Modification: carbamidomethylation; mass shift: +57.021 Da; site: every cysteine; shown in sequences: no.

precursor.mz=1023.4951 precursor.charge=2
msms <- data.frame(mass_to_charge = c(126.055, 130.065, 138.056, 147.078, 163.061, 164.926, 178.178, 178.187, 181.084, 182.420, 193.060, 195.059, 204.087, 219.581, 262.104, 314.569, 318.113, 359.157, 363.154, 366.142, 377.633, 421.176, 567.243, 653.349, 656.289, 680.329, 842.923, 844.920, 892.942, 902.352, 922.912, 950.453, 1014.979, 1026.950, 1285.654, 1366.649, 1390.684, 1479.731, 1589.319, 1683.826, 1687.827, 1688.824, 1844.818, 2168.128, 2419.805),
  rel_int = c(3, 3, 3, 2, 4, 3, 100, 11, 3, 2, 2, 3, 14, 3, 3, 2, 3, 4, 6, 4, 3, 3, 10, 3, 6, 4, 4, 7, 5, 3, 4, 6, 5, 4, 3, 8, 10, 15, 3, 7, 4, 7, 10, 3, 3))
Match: TQEPAEPQKDELLGFTDQ (probable)
Modified residues: none
Monoisotopic mass: 2044.9589 Da
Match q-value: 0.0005
Neutral mass: 2044.976 Da
Annotation: y1 +Q 147.078 | y2 +D 262.104 | y3 +T 363.154 | y5 +GF 567.243 | y6 +L 680.329 | y12 1390.684 | y15 +PAE 1687.827 | b3 +TQE 359.157 | b6 +PAE 656.289 | b12 1366.649 | b13 +L 1479.731 | b15 +GF 1683.826 | b16²⁺ +T 892.942 | b17²⁺ +D 950.453 | parent-NH3²⁺ 1014.979 | internal GFTD 421.176 | y15 13C 1688.824

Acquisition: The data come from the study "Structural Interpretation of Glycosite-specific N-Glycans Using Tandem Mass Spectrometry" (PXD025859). Sample conditions: organism: Mus musculus; material: brain; treatment: fucosidase. The sample was digested using trypsin. Fragmentation was carried out by HCD, with Orbitrap Fusion Lumos as the instrument.